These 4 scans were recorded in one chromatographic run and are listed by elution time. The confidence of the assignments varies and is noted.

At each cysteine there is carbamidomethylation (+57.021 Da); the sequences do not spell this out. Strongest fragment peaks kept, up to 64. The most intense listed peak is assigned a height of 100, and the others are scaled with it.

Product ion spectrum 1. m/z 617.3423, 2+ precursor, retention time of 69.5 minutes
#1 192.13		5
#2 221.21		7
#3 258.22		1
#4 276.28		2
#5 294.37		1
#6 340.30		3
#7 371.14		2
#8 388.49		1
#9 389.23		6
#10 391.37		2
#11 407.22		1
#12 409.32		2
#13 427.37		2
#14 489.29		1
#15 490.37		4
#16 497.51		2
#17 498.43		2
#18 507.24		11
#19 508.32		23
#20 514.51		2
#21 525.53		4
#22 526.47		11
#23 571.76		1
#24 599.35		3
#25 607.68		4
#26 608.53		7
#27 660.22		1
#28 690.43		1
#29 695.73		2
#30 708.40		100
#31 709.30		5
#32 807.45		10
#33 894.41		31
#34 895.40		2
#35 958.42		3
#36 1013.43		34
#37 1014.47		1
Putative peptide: KNALVGLFDEK
Probability: 0.75
Fragment ions: 708.40 y(6) | 807.45 y(7) | 427.37 b(4) | 526.47 b(5) | 958.42 b(9) | 508.32 b(5)-H2O | 608.53 prec-H2O^2+ | 709.30 y(6) iso1

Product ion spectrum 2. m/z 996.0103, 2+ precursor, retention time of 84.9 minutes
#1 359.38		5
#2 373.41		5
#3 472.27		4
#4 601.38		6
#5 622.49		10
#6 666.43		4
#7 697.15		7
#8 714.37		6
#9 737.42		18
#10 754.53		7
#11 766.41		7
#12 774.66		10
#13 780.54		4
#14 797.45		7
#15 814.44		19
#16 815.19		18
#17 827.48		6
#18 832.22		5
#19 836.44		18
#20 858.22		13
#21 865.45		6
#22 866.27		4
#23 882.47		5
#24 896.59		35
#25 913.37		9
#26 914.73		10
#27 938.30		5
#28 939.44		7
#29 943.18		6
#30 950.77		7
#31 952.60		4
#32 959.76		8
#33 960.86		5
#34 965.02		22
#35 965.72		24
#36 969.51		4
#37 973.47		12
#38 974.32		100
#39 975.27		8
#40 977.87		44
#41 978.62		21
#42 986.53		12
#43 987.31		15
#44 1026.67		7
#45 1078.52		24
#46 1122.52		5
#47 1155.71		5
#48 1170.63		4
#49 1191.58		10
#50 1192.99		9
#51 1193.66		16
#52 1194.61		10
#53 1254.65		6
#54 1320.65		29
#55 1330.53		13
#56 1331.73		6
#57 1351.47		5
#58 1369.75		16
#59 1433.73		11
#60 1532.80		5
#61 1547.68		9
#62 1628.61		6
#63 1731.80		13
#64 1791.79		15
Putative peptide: AKPFNIEIIEVDCSDIK
Probability: 0.99
Modifications: only the fixed ones
Fragment ions: 622.49 y(5) | 737.42 y(6) | 836.44 y(7) | 1078.52 y(9) | 1191.58 y(10) | 1320.65 y(11) | 1433.73 y(12) | 1547.68 y(13) | 774.66 y(13)^2+ | 1791.79 y(15) | 896.59 y(15)^2+ | 1026.67 b(9) | 1155.71 b(10) | 1254.65 b(11) | 1369.75 b(12) | 1731.80 b(15) | 987.31 prec-H2O^2+

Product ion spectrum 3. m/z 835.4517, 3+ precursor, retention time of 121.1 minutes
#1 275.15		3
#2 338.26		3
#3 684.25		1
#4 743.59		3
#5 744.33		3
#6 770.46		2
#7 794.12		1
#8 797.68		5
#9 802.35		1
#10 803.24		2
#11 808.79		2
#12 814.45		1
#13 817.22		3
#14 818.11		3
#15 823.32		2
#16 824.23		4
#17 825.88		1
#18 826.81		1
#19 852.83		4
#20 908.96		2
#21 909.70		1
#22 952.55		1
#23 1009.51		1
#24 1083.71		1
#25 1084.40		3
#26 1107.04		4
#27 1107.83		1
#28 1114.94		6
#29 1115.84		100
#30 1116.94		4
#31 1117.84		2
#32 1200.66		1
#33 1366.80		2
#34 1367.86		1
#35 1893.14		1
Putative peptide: none found

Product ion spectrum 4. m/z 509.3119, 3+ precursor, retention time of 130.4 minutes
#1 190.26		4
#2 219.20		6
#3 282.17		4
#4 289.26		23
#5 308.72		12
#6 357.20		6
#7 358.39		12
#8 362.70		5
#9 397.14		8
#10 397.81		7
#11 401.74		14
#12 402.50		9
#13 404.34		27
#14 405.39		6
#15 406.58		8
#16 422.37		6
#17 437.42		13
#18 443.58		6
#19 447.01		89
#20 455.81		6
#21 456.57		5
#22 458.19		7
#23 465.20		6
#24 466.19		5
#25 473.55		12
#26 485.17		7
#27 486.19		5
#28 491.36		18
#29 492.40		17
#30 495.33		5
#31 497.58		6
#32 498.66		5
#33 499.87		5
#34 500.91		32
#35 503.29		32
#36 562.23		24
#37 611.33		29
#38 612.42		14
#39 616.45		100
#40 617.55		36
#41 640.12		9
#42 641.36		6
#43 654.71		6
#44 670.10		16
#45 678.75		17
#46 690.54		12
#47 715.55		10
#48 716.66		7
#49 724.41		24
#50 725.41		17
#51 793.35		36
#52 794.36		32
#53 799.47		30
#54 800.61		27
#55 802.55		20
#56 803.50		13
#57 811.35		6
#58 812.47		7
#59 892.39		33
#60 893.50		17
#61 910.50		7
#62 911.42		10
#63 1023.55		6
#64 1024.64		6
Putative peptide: VAVLEVISVLVDAAK
Probability: 0.99
Modifications: none
Fragment ions: 289.26 y(3) | 404.34 y(4) | 503.29 y(5) | 616.45 y(6) | 308.72 y(6)^2+ | 715.55 y(7) | 358.39 y(7)^2+ | 802.55 y(8) | 401.74 y(8)^2+ | 678.75 y(13)^2+ | 611.33 b(6) | 724.41 b(7) | 406.58 b(8)^2+ | 910.50 b(9) | 455.81 b(9)^2+ | 1023.55 b(10) | 562.23 b(11)^2+ | 690.54 b(14)^2+ | 447.01 b(9)-H2O^2+ | 405.39 y(4) iso1 | 612.42 b(6) iso1 | 617.55 y(6) iso1 | 803.50 y(8) iso1

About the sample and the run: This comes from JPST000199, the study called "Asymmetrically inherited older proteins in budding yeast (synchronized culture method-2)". Organism: Saccharomyces cerevisiae. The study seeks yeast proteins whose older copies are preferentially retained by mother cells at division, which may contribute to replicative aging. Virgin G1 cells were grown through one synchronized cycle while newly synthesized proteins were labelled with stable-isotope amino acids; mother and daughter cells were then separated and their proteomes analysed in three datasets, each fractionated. Conditions of this sample: run type: fraction series; material: mother cells; time: one synchronized cell cycle from virgin G1 cells; fraction: 4. The digestion used trypsin. MS instrument: LTQ Orbitrap. MS2 resolution: low (0.5 m/z tolerance).